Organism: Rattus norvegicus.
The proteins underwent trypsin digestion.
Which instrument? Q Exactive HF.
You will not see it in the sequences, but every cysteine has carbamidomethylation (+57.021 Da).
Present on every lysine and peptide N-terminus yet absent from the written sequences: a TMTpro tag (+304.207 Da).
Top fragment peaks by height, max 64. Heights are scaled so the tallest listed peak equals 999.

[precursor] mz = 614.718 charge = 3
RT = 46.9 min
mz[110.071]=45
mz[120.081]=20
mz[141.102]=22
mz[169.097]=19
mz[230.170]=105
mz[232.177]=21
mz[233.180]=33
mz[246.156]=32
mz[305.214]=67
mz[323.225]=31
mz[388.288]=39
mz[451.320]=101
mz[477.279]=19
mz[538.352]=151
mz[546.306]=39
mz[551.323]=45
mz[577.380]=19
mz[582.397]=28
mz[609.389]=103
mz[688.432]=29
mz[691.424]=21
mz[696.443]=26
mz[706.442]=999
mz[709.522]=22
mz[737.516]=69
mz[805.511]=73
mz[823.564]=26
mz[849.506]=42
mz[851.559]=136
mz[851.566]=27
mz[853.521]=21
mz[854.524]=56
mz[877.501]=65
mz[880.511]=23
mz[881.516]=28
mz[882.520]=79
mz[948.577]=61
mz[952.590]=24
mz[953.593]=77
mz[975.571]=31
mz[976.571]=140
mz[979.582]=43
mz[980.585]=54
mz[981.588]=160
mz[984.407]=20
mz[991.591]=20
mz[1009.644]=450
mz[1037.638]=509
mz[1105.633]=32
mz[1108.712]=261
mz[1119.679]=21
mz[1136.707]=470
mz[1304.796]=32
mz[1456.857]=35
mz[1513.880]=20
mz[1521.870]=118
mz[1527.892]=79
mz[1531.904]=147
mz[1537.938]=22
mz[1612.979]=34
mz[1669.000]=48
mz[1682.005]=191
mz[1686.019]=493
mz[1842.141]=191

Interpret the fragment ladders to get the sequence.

The neutral mass is 1841.132 Da for the 3+ precursor at m/z 614.718.

y series read C-terminus first; origin at water plus a proton (19.018):
y1 451.320: +432.302 = K(+304.21)
y2 538.352: +87.032 = S
y3 609.389: +71.037 = A
y4 706.442: +97.053 = P
y5 805.511: +99.069 = V
y6 991.591: +186.080 = W
y7 1105.633: +114.042 = N
Between the last y ion and the whole peptide (MH+): 736.51 = K(+304.21) with the terminal +304.21

Beginning at a proton (1.007), read the b ions from the N-terminus:
b1 737.516: +736.509 = K(+304.21) with the terminal +304.21
b2 851.559: +114.043 = N
b3 1037.638: +186.079 = W
b4 1136.707: +99.069 = V
b6 1304.796: +168.089 = possibly A + P
Interval from the last b ion to the full peptide (MH+ less H2O): 519.33 = possibly K(+304.21) + S

Match: KNWVPASK, calculated mass 1841.134 Da.

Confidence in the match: 99%
Matched peaks: 141.102 [PA-CO internal] | 169.097 [PA internal] | 305.214 [whole tag] | 451.320 [y1] | 538.352 [y2] | 609.389 [y3] | 688.432 [y4-H2O] | 706.442 [y4] | 709.522 [a1] | 737.516 [b1] | 805.511 [y5] | 823.564 [a2] | 851.559 [b2] | 991.591 [y6] | 1009.644 [a3] | 1037.638 [b3] | 1105.633 [y7] | 1108.712 [a4] | 1119.679 [b4-NH3] | 1136.707 [b4] | 1304.796 [b6] | 1842.141 [p]